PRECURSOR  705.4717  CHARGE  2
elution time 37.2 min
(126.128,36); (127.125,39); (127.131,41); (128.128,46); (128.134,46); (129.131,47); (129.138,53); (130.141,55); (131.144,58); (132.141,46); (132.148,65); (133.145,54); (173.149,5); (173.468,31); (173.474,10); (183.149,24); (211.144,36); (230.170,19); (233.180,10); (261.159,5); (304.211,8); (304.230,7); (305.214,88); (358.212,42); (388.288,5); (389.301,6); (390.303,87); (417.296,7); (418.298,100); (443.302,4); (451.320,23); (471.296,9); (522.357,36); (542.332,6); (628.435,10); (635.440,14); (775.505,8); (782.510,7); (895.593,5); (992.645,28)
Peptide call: [iTRAQ8plex]-IPLFIAK[iTRAQ8plex]
Confidence: 0.99
PTMs: an iTRAQ 8-plex tag on the N-terminus and an iTRAQ 8-plex tag on K7; Error: +1.5 ppm; Bonds covered: 6 of 6; Protein: Serine/threonine-protein phosphatase 2A 56 kDa regulatory subunit delta isoform (RTS1, P38903); Observed mass: 1408.929 Da
Assignments: 418.298 b1, 305.214 cleaved tag, 390.303 a1, 358.212 int. PLF, 522.357 y2, 992.645 y6, 451.320 y1, 635.440 y3, 628.435 b3, 471.296 int. PLFI, 775.505 b4, 782.510 y4, 542.332 int. PLFIA, 895.593 y5

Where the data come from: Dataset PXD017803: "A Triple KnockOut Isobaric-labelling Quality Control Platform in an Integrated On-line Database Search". The origin of the sample is Saccharomyces cerevisiae. Yeast digests labelled with TMTpro following the SL-TMT protocol; analysed on Orbitrap Fusion/Fusion Lumos by real-time search SPS-MS3 or high-resolution MS2. The digest was prepared with trypsin. Peptides were fragmented with HCD.